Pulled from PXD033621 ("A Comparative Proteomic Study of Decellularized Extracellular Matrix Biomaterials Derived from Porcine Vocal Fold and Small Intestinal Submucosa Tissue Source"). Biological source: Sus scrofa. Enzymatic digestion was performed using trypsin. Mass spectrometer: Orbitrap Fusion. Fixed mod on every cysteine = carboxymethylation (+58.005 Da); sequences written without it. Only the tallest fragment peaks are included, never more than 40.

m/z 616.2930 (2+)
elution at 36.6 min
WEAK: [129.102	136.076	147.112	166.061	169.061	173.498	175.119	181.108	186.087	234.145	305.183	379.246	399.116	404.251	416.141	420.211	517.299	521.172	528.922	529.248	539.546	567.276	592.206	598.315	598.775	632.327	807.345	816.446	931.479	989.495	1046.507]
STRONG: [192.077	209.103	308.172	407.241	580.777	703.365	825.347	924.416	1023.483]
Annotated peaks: 147.112 y1, 234.145 y2, 305.183 y3, 420.211 y4, 567.276 y5, 825.347 y7, 924.416 y8, 1023.483 y9, 580.777 y10²⁺, 209.103 b2, 308.172 b3, 407.241 b4, 129.102 y1-H2O, 807.345 y7-H2O, 181.108 a2, 379.246 a4, 521.172 int. PCFD, 592.206 int. PCFDA
Proposed sequence: AHVVPCFDASK
How sure: firm, 99%
Other contenders: none found
Modified residues: only the fixed ones
Elemental formula: C54H82N14O17S
Calculated monoisotopic mass: 1230.5703 Da
Mass error: +0.9 ppm
Explained intensity: 73%
Cleavages seen: 9 of 10
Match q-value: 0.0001
Measured neutral mass: 1230.571 Da
Stretches of unproven order: P5-C6